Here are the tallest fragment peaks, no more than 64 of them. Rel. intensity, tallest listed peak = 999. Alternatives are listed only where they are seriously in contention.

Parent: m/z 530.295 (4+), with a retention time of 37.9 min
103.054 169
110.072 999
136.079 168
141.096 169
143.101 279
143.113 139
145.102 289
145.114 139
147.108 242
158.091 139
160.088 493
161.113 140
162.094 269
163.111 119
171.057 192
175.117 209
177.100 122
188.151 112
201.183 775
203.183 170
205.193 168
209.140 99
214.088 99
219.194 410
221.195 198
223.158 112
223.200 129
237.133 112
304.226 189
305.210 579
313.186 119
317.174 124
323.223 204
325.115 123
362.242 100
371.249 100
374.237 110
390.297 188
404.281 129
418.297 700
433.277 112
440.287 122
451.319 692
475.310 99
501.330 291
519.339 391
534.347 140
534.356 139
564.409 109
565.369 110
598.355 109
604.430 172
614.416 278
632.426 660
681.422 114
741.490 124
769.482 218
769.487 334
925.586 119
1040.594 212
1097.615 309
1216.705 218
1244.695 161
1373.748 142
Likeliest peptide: [iTRAQ8plex]-LTLHVGDGFEFM[Oxidation]K[iTRAQ8plex] [99%]
Modified residues: an iTRAQ 8-plex tag on the N-terminus, oxidation on M12 and an iTRAQ 8-plex tag on K13 | Monoisotopic mass: 2117.1441 Da | Intensity explained: 47% | Backbone bonds with an ion: 11 of 12 | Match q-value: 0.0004 | From protein: Spermidine synthase (Srm, Q64674) | Residues: 149-161 | Protein's organism: Mus musculus | Measured neutral mass: 2117.151 Da
Assigned peaks: 110.072 Imm-H; 418.297 b1; 451.319 y1; 632.426 b3; 305.210 cleaved tag; 519.339 b2; 769.487 b4; 1097.615 b8; 501.330 b2-H2O; 614.416 b3-H2O; 1216.705 a9; 1040.594 b7; 390.297 a1; 604.430 a3; 1244.695 b9; 1373.748 b10; 534.356 y2-CH4SO; 741.490 a4; 925.586 b6; 681.422 y3-CH4SO; 598.355 y2

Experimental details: Source species: Mus musculus. Sample details: material: cultured fibroblast cells; time: 24 h treatment; medium: DMEM with 10% fetal bovine serum; mixed in run: normal NIH-3T3 and Ras-transformed NIH-3T3 cells treated with vehicle (DMSO), geldanamycin, PU-H71 or pochoxime A. The protein sample was treated with trypsin for digestion. Source instrument: TripleTOF 5600.